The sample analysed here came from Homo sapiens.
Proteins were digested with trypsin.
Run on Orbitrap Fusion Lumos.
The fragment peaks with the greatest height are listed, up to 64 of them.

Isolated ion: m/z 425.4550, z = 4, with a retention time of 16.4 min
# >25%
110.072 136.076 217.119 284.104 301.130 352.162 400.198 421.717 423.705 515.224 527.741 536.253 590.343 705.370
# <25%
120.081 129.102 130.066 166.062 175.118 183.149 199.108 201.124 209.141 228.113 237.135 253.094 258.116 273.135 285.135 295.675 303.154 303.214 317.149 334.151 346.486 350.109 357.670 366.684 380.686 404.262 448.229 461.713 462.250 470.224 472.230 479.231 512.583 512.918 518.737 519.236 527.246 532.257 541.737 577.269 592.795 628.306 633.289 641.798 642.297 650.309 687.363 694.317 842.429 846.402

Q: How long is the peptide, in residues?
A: The peptide has 13 residues.

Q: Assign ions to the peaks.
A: 301.13 b2, 515.22 b4, 110.07 immonium H, 421.72 y6(2+), 136.08 immonium Y, 705.37 y5, 536.25 y8(2+), 590.34 y4, 400.20 b3, 352.16 int. HVD, 527.74 y8-17(2+), 479.23 y7(2+), 273.14 a2, 253.09 int. DH, 650.31 y10(2+), 404.26 y3, 470.22 y7-18(2+), 237.14 int. HV, 295.68 y4(2+), 129.10 y1-18, 209.14 int. HV-28, 527.25 y8-18(2+), 628.31 b5, 592.80 y9(2+), 512.92 y12(3+) iso1, 642.30 y10-17(2+) iso1, 641.80 y10-17(2+), 512.58 y12(3+), 842.43 y6, 258.12 b4(2+), 687.36 y5-18, 303.21 y2

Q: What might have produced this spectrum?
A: {"YHVDINDHDWTRK": 0.99}

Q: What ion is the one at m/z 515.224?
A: At m/z 515.224: b4, corresponding to the first 4 residues (YHVD), charge 1+.

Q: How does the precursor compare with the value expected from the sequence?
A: Computed m/z 425.4550, giving -0.1 ppm error.

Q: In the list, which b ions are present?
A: b2, b3, b4 and b5.